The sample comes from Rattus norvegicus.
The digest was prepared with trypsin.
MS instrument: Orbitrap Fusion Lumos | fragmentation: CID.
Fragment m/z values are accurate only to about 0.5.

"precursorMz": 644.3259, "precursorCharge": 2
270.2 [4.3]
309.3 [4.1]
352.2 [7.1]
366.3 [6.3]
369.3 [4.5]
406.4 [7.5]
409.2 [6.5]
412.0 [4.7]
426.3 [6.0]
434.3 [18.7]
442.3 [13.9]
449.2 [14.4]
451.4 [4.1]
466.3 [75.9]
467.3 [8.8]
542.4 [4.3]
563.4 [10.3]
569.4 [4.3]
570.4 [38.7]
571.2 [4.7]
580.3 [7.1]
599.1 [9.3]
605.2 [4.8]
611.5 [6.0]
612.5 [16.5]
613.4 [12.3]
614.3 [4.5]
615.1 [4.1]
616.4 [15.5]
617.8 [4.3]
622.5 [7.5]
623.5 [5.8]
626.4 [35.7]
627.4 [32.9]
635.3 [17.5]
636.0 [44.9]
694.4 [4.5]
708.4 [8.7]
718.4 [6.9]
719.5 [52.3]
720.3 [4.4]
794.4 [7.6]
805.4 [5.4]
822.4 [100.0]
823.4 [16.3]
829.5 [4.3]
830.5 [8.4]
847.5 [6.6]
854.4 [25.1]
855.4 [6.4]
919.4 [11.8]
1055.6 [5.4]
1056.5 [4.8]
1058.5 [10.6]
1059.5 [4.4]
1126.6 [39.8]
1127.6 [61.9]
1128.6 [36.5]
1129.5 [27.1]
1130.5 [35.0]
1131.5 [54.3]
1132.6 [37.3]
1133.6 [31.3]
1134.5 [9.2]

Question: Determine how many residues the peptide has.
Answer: Residues: 8.

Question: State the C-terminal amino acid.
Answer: Arginine (R)

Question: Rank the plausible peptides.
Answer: [+304.2071]-EC[+57.0215]NNPPPR
Assignment confidence: 99%

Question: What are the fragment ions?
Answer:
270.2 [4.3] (?)
309.3 [4.1] (?)
352.2 [7.1] (y3-NH3)
366.3 [6.3] (?)
369.3 [4.5] (y3)
406.4 [7.5] (a1)
409.2 [6.5] (?)
412.0 [4.7] (?)
426.3 [6.0] (?)
434.3 [18.7] (b1)
442.3 [13.9] (?)
449.2 [14.4] (y4-NH3)
451.4 [4.1] (?)
466.3 [75.9] (y4)
467.3 [8.8] (y4 M+1)
542.4 [4.3] (?)
563.4 [10.3] (?)
569.4 [4.3] (?)
570.4 [38.7] (?)
571.2 [4.7] (?)
580.3 [7.1] (y5)
599.1 [9.3] (?)
605.2 [4.8] (?)
611.5 [6.0] (?)
612.5 [16.5] (?)
613.4 [12.3] (?)
614.3 [4.5] (?)
615.1 [4.1] (?)
616.4 [15.5] (?)
617.8 [4.3] (?)
622.5 [7.5] (?)
623.5 [5.8] (?)
626.4 [35.7] (?)
627.4 [32.9] (?)
635.3 [17.5] (p-H2O²⁺)
636.0 [44.9] (?)
694.4 [4.5] (y6)
708.4 [8.7] (b3)
718.4 [6.9] (?)
719.5 [52.3] (?)
720.3 [4.4] (?)
794.4 [7.6] (a4)
805.4 [5.4] (b4-NH3)
822.4 [100.0] (b4)
823.4 [16.3] (b4 M+1)
829.5 [4.3] (?)
830.5 [8.4] (?)
847.5 [6.6] (?)
854.4 [25.1] (y7)
855.4 [6.4] (y7 M+1)
919.4 [11.8] (b5)
1055.6 [5.4] (?)
1056.5 [4.8] (?)
1058.5 [10.6] (?)
1059.5 [4.4] (?)
1126.6 [39.8] (?)
1127.6 [61.9] (?)
1128.6 [36.5] (?)
1129.5 [27.1] (?)
1130.5 [35.0] (?)
1131.5 [54.3] (?)
1132.6 [37.3] (?)
1133.6 [31.3] (?)
1134.5 [9.2] (?)

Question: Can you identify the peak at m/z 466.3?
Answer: The peak at m/z 466.3 is y4: the last 4 residues (PPPR), charge 1+.